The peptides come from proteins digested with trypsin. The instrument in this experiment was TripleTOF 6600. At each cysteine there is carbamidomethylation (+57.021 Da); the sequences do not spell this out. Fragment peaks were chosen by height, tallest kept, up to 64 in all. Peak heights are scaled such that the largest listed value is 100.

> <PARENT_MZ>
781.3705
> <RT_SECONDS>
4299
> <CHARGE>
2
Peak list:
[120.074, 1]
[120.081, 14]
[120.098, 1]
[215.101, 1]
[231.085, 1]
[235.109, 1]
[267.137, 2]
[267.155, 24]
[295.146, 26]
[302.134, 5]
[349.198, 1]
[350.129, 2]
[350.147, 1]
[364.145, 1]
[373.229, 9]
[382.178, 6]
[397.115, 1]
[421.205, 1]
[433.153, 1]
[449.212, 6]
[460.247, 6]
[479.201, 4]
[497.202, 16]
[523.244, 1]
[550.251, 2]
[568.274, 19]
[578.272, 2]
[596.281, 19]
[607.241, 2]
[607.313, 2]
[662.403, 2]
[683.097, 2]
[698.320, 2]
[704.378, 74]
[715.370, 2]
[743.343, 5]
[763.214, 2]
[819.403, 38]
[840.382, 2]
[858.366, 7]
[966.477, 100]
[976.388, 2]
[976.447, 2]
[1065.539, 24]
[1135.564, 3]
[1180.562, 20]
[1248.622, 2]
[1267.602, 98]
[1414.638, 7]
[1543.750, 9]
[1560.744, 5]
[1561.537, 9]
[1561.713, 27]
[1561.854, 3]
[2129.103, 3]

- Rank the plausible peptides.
  FFSDVFDPFSPTR (almost certain)

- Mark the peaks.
  120.081 Imm-F
235.109 int(FS)
295.146 b2
302.134 int(SDV)
382.178 b3
460.247 y4
479.201 b4-H2O
497.202 b4
578.272 b5-H2O
596.281 b5
607.313 y5
704.378 y6
743.343 b6
819.403 y7
858.366 b7
966.477 y8
1065.539 y9
1180.562 y10
1267.602 y11
1414.638 y12

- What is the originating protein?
  Heat shock 22 kDa protein, mitochondrial (LOC107929341, A0A1U8LS26), residues 74 to 86; it is shared, with other genes numbering 1.

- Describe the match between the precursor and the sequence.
  That is an error of +1.0 ppm, since the calculated m/z is 781.3697.

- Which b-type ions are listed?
  b2, b3, b4, b5, b6 and b7.

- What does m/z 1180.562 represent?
  m/z 1180.562, ion y10, the last 10 residues (DVFDPFSPTR), charge 1+.